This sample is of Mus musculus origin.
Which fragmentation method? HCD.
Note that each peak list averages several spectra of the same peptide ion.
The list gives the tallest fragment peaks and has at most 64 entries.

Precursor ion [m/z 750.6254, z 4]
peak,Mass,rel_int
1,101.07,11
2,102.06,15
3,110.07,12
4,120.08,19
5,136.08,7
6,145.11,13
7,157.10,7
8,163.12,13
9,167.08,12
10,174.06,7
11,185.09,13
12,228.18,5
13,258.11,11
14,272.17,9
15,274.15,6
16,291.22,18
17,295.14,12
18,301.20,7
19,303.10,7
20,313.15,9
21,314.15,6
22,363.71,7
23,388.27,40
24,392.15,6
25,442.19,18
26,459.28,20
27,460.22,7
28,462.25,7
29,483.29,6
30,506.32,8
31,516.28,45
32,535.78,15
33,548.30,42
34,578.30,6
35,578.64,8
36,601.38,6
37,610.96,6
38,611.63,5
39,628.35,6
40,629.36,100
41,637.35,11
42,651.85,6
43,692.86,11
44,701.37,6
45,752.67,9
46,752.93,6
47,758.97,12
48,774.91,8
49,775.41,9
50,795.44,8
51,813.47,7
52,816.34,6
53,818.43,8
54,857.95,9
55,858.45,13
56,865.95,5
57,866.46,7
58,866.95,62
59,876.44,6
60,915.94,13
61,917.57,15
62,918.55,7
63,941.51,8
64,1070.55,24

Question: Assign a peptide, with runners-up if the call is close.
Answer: (+144.10)-ELELPSQEVPSFQGTES(+79.97)PK(+144.10)PC(+57.02)K(+144.10), probability 0.85; (+144.10)-ELELPSQEVPSFQGT(+79.97)ESPK(+144.10)PC(+57.02)K(+144.10), probability 0.10
Positional isomers that this scan does not fully resolve.

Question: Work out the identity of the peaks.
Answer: [(291.22, "y(1)"), (548.30, "y(3)"), (459.28, "y(5) 2+"), (915.94, "y(13) 2+"), (610.96, "y(13) 3+"), (274.15, "b(1)"), (516.28, "b(3)"), (629.36, "b(4)"), (941.51, "b(7)"), (1070.55, "b(8)"), (637.35, "y(9)-H3PO4 2+"), (701.37, "y(10)-H3PO4 2+"), (774.91, "y(11)-H3PO4 2+"), (818.43, "y(12)-H3PO4 2+"), (866.95, "y(13)-H3PO4 2+"), (795.44, "b(6)-H2O"), (157.10, "int. PS-CO"), (167.08, "int. PS-H2O"), (185.09, "int. PS"), (258.11, "int. QE"), (295.14, "int. PSQ-H2O"), (313.15, "int. PSQ"), (442.19, "int. PSQE"), (460.22, "int. PSFQ"), (101.07, "Q immonium"), (102.06, "E immonium"), (120.08, "F immonium"), (145.11, "tag ion"), (775.41, "y(11)-H3PO4 2+ M+1")]

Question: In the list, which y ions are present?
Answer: y1, y3, y5 and y13.

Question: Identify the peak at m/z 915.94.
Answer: What appears at m/z 915.94 is y(13) 2+, namely the last 13 residues (PSFQGTESPKPCK), charge 2+.

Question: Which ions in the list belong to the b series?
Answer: b1, b3, b4, b7 and b8.